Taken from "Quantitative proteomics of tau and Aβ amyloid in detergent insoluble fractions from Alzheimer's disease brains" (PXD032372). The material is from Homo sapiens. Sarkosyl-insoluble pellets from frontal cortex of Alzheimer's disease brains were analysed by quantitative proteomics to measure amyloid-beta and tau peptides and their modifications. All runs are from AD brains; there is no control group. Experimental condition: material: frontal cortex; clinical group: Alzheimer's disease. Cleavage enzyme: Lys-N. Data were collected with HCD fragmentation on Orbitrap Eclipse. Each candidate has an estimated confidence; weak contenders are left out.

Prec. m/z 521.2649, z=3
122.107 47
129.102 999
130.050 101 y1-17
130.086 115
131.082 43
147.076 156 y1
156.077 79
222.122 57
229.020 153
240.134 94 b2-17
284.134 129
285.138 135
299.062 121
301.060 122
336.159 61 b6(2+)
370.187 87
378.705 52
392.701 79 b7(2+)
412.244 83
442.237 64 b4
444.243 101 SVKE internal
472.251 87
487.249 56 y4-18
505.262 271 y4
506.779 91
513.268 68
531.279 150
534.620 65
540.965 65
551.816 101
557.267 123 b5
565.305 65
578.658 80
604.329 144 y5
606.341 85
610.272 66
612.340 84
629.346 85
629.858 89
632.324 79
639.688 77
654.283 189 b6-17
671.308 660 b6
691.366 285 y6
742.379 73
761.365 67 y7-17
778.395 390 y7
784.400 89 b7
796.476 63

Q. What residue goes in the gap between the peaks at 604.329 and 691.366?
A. Taking the difference yields 87.037, in agreement with serine (S), residue mass 87.032.

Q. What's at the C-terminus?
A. Glutamine, Q.

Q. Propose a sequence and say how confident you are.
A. KQGQDNLSSVKETQ
Assignment confidence: 99%
Competing matches: n/a

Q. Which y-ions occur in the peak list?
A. y1, y4, y5, y6 and y7.

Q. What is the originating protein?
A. Endoplasmic reticulum resident protein 29 (ERP29, P30040), residues 182 to 195.

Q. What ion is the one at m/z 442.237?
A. You are looking at b4 at m/z 442.237, which corresponds to the first 4 residues (KQGQ), charge 1+.